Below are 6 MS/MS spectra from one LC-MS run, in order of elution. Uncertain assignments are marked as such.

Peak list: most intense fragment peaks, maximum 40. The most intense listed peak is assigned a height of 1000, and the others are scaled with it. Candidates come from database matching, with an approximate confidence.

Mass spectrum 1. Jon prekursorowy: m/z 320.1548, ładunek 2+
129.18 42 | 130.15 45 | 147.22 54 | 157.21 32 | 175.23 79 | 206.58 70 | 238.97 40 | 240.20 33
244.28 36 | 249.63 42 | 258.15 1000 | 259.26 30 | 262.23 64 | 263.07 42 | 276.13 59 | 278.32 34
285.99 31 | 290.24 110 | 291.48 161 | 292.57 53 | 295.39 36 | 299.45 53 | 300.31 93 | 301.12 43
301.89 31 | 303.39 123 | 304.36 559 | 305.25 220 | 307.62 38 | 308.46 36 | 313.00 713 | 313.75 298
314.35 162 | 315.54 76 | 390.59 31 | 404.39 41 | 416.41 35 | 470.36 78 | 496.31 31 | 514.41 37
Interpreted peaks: none made
Top hit: no confident match

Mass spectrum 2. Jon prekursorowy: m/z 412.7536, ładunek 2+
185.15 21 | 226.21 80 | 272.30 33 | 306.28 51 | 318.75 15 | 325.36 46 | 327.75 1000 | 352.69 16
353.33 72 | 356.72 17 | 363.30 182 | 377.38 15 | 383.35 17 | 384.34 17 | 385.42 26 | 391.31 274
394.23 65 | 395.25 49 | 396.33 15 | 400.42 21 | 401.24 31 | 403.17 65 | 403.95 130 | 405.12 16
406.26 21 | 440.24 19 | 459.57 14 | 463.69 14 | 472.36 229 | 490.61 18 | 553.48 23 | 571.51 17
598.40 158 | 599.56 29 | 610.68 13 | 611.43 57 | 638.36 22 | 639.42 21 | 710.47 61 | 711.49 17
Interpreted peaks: 272.30 = y(2), 385.42 = y(3), 185.15 = b(2), 553.48 = b(6), 403.95 = precursor-H2O 2+
Top hit: ALPTGLPR
Confidence: 0.65

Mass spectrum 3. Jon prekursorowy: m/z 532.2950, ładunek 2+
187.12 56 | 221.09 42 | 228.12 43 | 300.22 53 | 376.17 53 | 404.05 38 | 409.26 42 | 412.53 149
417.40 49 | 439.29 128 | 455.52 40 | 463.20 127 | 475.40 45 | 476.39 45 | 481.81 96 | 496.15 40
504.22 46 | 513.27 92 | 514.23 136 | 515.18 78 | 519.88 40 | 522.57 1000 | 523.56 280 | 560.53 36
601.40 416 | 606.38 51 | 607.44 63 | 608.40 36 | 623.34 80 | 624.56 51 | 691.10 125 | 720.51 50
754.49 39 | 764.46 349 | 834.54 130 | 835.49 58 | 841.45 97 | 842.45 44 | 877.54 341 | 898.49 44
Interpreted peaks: 504.22 = y(4), 601.40 = y(5), 764.46 = y(6), 877.54 = y(7), 439.29 = y(7) 2+, 187.12 = b(2), 300.22 = b(3), 463.20 = b(4)
Top hit: SVIYPTIDR
Confidence: 0.75

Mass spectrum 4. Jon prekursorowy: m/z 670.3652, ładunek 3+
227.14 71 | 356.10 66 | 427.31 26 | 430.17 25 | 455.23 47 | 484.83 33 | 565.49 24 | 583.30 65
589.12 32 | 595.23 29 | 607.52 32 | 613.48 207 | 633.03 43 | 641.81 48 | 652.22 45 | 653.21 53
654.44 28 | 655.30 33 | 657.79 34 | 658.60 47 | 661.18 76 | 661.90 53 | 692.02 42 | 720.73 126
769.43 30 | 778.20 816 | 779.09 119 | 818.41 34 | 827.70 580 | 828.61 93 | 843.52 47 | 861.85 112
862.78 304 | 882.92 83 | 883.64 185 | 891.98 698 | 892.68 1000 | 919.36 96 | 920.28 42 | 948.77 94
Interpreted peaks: none made
Top hit: unassigned

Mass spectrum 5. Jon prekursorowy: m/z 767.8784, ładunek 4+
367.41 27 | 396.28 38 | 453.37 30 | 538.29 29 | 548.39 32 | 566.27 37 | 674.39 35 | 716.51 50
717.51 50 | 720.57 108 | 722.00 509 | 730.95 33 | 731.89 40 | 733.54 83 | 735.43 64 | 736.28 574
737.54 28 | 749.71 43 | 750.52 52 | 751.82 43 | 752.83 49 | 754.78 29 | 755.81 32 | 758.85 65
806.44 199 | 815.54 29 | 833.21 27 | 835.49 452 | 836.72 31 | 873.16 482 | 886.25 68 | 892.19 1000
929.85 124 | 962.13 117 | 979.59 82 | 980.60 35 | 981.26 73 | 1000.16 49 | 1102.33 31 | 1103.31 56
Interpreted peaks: 733.54 = y(7), 367.41 = y(7) 2+, 720.57 = y(13) 2+, 835.49 = y(24) 3+, 873.16 = y(25) 3+, 892.19 = y(26) 3+, 929.85 = y(27) 3+, 962.13 = y(28) 3+, 396.28 = b(5), 453.37 = b(6), 566.27 = b(7), 979.59 = b(12), 815.54 = b(18) 2+, 548.39 = b(7)-H2O, 806.44 = b(18)-H2O 2+ or y(23) 3+, 980.60 = b(12) isotope
Top hit: AGGPLGLSIVGGSDHSSHPFGM[Oxidation]EEPGVFVSK
Confidence: 0.90

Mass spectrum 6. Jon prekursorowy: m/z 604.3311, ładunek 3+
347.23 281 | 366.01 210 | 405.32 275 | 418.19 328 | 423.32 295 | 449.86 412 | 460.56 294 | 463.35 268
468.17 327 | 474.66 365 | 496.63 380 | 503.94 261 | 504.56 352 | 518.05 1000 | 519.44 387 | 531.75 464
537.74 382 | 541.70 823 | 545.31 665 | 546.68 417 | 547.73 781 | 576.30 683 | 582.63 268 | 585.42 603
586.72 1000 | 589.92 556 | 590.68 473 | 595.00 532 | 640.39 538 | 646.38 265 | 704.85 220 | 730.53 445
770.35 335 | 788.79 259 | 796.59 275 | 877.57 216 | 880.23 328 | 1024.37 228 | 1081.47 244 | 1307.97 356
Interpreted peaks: none made
Top hit: no confident match

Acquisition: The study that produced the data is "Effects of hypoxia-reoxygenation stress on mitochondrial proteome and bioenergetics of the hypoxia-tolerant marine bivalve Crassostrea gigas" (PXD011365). The analysed material came from Magallana gigas. The sample: material: gill mitochondria. The proteins were cleaved with trypsin. The experiment used CID for fragmentation. Fragment masses are of low resolution, good to about 0.5 m/z.